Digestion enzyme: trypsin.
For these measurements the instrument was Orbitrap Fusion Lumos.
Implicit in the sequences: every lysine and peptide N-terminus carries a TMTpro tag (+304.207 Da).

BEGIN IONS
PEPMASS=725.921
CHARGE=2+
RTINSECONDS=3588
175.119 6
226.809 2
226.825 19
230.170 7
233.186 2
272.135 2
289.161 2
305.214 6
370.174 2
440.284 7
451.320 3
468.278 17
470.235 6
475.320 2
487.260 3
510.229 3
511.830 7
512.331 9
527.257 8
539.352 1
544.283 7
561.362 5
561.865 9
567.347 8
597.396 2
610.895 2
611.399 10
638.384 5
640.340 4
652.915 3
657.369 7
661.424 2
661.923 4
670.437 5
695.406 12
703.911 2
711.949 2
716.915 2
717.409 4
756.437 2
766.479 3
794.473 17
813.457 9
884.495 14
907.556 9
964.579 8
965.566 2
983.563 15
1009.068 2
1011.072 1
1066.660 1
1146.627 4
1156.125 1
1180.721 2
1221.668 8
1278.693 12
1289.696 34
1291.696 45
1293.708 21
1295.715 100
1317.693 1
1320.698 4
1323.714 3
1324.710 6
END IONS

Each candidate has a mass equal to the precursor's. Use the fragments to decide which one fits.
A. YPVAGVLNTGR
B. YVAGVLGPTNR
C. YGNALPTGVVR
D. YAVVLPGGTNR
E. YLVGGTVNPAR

Chosen: B (YVAGVLGPTNR). Counting the matched b and y ions gives 3 for A, 16 for B, 3 for C, 6 for D and 5 for E.

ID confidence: high, 99%
Assignments: {"175.119": "y1", "272.135": "y2-NH3", "289.161": "y2", "305.214": "tag ion", "370.174": "internal GPTN", "440.284": "a1", "468.278": "b1", "470.235": "y4-NH3", "487.260": "y4", "527.257": "y5-NH3", "539.352": "a2", "544.283": "y5", "567.347": "b2", "638.384": "b3", "640.340": "y6-NH3", "657.369": "y6", "695.406": "b4", "716.915": "prec-H2O 2+", "717.409": "prec-NH3 2+", "756.437": "y7", "766.479": "a5", "794.473": "b5", "813.457": "y8", "884.495": "y9", "907.556": "b6", "964.579": "b7", "983.563": "y10"}